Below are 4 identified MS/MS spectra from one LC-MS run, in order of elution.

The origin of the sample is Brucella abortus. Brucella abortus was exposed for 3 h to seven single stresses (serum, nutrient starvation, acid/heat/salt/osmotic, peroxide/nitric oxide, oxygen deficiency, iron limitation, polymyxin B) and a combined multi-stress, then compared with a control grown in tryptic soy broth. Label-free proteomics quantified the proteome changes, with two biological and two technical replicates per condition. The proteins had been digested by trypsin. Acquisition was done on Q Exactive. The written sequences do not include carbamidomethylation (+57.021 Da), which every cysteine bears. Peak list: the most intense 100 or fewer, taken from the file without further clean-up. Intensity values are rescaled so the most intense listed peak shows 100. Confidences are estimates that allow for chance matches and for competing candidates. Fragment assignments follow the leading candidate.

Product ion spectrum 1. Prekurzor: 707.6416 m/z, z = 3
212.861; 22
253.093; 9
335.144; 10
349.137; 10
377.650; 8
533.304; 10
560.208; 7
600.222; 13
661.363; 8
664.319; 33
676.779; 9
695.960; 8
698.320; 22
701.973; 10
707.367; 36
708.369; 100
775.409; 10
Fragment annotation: b2 (253.093), b6^2 (349.137), b7^2 (377.650), y5 (533.304), b5 (560.208), b12^2 (600.222), y6 (661.363), y7 (775.409)
Proposed sequence: HDYSGHGESGGDFNQGTISR
P(correct): 90%
Not ruled out: none close
Share of listed intensity explained: 23%
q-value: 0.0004

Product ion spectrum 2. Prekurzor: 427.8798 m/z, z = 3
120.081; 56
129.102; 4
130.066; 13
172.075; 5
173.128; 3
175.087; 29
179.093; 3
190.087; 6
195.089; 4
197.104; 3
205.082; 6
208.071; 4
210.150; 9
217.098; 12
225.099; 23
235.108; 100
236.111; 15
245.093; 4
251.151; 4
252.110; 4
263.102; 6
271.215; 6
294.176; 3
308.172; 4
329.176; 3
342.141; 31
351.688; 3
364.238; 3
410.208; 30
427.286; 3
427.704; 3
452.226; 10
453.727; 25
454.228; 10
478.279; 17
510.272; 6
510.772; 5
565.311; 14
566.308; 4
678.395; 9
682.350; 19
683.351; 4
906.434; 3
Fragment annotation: imm F (120.081), int HG (195.089), int SH-CO (197.104), y2 (205.082), int SH (225.099), a2 (235.108), a2 13C (236.111), b2-H2O (245.093), int LH (251.151), int HN (252.110), b2 (263.102), int LHG (308.172), y3 (342.141), y7^2 (410.208), int LSHN (452.226), y8^2 (453.727), y8^2 13C (454.228), int HNLL (478.279), y9^2 (510.272), y9^2 13C (510.772), y6 (682.350), y6 13C (683.351), y8 (906.434)
Proposed sequence: DFLSHNLLHGE
P(correct): 99%
Not ruled out: none close
Share of listed intensity explained: 73%
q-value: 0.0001

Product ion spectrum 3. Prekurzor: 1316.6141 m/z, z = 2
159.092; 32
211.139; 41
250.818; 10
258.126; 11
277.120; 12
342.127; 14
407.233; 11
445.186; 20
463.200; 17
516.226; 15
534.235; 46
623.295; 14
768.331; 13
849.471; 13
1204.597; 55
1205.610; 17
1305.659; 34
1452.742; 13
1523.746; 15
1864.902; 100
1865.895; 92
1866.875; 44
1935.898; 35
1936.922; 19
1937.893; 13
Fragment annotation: imm W (159.092), int WA (258.126), b2 (277.120), int PDE (342.127), y3 (407.233), b3-H2O (445.186), b3 (463.200), b4-H2O (516.226), b4 (534.235), y5 (623.295), b6 (768.331), y7 (849.471), y10 (1204.597), y10 13C (1205.610), y11 (1305.659), y12 (1452.742), y13 (1523.746), y16 (1864.902), y16 13C (1865.895), y17 (1935.898)
Proposed sequence: EFWAYAPDEAFTPEELISEPYK
P(correct): 99%
Not ruled out: none close
Share of listed intensity explained: 82%
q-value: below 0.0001

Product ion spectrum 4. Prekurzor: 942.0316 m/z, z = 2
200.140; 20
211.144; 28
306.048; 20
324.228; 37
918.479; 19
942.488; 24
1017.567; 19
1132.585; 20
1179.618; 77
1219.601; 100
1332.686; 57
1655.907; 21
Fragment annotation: a2 (200.140), int IP (211.144), y8 (918.479), y10 (1132.585), y11 (1219.601), y12 (1332.686), y15 (1655.907)
Proposed sequence: NIPIIISDVSELTLAER
P(correct): 90%
Not ruled out: none close
Share of listed intensity explained: 60%
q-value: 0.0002